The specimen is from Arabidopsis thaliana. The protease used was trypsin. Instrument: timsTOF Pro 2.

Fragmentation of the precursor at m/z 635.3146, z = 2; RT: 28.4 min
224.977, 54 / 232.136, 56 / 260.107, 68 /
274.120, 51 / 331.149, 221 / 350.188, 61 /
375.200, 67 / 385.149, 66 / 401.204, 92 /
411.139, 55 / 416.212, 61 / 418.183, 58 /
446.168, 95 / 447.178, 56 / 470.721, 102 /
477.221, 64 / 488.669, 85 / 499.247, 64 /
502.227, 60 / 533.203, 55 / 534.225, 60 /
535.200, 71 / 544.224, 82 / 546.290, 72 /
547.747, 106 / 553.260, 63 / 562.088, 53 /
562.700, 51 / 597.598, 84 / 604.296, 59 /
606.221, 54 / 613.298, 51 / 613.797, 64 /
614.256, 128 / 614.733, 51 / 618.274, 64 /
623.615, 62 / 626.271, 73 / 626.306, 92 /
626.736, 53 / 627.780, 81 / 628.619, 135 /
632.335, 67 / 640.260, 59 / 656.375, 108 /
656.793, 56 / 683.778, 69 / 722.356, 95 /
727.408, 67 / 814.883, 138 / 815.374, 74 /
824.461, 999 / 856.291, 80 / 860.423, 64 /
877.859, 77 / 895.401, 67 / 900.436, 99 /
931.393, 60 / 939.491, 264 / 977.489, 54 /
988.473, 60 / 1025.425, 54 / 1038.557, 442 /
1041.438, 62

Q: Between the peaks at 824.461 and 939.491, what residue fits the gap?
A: Measured gap 115.030 versus residue mass 115.027: a match to aspartate (D).

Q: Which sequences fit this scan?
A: AC[+57.0215]VDPAPVIDGR - 0.99

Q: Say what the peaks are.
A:
m/z 232.136: y2
m/z 331.149: b3
m/z 446.168: b4
m/z 614.256: b6
m/z 626.306: precursor-H2O++
m/z 656.375: y6
m/z 727.408: y7
m/z 824.461: y8
m/z 939.491: y9
m/z 1038.557: y10

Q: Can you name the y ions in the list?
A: y2, y6, y7, y8, y9 and y10.

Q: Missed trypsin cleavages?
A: No missed sites.

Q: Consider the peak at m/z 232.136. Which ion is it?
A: The peak at m/z 232.136 comes from y2, that is, the last 2 residues (GR), charge 1+.

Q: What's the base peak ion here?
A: m/z 824.461 is labelled y8, which refers to the last 8 residues (PAPVIDGR), charge 1+.